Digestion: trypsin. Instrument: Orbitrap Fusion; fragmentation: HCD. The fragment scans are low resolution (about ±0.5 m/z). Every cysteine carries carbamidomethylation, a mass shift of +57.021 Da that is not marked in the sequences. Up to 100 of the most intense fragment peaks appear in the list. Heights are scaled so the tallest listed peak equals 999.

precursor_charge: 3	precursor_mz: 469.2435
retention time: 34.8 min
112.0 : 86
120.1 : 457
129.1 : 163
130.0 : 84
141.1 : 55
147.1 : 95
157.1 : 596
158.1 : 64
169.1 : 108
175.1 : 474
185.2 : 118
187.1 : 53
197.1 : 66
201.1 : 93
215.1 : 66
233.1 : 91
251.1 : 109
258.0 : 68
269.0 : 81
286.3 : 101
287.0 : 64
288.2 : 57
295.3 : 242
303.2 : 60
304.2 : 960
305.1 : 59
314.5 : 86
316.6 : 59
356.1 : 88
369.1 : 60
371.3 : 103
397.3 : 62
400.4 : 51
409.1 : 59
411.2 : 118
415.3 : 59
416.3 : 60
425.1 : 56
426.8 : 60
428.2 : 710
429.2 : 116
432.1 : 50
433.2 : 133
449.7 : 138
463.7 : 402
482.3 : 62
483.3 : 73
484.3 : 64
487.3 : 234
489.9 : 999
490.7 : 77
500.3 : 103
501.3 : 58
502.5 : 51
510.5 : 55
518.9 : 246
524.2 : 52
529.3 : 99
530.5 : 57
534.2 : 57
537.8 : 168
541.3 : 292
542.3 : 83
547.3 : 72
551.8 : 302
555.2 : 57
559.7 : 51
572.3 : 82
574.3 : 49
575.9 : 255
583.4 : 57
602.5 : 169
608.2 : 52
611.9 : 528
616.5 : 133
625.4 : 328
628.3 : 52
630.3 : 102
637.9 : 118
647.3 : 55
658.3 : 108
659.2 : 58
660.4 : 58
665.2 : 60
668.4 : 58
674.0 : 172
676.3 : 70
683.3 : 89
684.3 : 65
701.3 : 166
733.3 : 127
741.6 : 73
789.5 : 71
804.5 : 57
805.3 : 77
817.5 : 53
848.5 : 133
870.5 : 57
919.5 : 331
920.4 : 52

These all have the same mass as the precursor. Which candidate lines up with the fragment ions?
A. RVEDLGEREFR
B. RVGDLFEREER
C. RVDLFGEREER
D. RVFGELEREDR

Option B, RVGDLFEREER. b and y ions matched: 12 for A, 18 for B, 15 for C and 11 for D.

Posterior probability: 99%
What each peak is:
120.1 imm. F
129.1 a1 or b2^2
157.1 y1-H2O or b3^2
175.1 y1
295.3 y4^2 or b3-H2O
304.2 y2
428.2 b4
429.2 b4 isotope
433.2 y3
487.3 b8^2
489.9 y7^2
541.3 b5
542.3 b5 isotope
547.3 y8^2
551.8 b9^2
572.3 y4-NH3
575.9 y9^2
616.5 b10^2 or y10-H2O^2
625.4 y10^2
701.3 y5-NH3
817.5 b7